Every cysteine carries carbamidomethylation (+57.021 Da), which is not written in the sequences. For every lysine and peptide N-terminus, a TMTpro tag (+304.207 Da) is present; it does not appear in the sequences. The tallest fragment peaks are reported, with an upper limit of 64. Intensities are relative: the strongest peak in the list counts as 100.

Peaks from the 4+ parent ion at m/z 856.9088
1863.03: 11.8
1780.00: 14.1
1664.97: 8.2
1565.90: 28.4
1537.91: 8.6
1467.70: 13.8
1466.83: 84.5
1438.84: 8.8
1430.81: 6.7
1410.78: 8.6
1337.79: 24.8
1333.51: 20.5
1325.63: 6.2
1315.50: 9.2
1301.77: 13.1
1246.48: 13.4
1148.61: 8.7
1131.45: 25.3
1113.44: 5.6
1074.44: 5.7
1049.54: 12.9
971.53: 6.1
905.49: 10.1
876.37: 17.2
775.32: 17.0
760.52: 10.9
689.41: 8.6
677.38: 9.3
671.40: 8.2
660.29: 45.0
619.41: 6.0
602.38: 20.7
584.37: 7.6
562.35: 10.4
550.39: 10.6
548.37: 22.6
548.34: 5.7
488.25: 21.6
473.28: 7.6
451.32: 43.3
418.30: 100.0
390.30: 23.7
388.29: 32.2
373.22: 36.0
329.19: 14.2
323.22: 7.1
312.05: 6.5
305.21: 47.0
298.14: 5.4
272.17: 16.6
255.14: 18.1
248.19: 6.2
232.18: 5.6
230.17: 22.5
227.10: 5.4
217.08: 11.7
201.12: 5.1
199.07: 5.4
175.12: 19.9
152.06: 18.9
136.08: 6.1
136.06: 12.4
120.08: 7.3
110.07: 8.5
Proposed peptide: LPSSTDKEVVDT(ph)LSN(deam)GSETDGDDTPR - fair
Measured neutral mass: 3423.606 Da
Matched peaks:
418.30,b_1
1466.83,b_8
305.21,tag ion
660.29,y_6
373.22,y_3
1565.90,b_9
1131.45,y_11-H2O
1337.79,b_7
390.30,a_1
488.25,y_4
602.38,b_3
1333.51,y_13-H2O
175.12,y_1
255.14,y_2-NH3
876.37,y_8
775.32,y_7
272.17,y_2
1780.00,b_11
1246.48,y_12-H2O
1863.03,b_12-H3PO4
217.08,internal TD
562.35,internal KE
905.49,b_6
677.38,internal DKE
1438.84,a_8
689.41,b_4
1537.91,a_9
671.40,b_4-H2O
1664.97,b_10
584.37,b_3-H2O
548.34,internal DK
1074.44,y_10-H2O
199.07,internal TD-H2O
201.12,internal LS

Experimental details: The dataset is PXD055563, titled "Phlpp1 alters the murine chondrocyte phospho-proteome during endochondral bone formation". The sample was prepared from Mus musculus. Sample details: material: chondrocytes; extract: phosphopeptide enriched (Fe-NTA); fraction: 06. The enzyme used for digestion was trypsin. MS/MS acquired on Orbitrap Fusion Lumos.